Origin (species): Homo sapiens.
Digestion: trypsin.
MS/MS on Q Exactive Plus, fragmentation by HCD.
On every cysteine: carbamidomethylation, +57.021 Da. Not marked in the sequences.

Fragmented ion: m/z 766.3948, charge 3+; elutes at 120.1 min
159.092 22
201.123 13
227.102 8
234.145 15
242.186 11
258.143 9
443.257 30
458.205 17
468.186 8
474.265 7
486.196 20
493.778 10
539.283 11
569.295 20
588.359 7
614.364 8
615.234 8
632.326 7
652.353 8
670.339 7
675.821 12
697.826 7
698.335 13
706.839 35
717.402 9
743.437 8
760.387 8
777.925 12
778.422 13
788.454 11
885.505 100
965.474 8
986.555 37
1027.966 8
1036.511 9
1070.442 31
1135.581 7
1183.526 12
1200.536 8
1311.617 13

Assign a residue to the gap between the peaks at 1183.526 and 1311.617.
The distance between the peaks is 128.091, which fits the residue mass of lysine (K), 128.095.

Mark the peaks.
234.145 = y(2); 717.402 = y(6); 788.454 = y(7); 885.505 = y(8); 443.257 = y(8)(2+); 986.555 = y(9); 493.778 = y(9)(2+); 614.364 = y(11)(2+); 777.925 = y(14)(2+); 486.196 = b(4); 615.234 = b(5); 1070.442 = b(9); 1183.526 = b(10); 1311.617 = b(11); 706.839 = b(12)(2+); 468.186 = b(4)-H2O; 697.826 = b(12)-H2O(2+); 698.335 = b(12)-NH3(2+); 458.205 = a(4); 760.387 = precursor-H2O(3+); 201.123 = int LS; 242.186 = int LK; 258.143 = int EK; 539.283 = int PAEQL; 569.295 = int PDDLK; 670.339 = int PDDLKT; 159.092 = imm. W; 778.422 = y(14)(2+) iso1

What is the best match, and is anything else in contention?
(pyro)-QSTWEKPDDLKTPAEQLLSK, high, 99%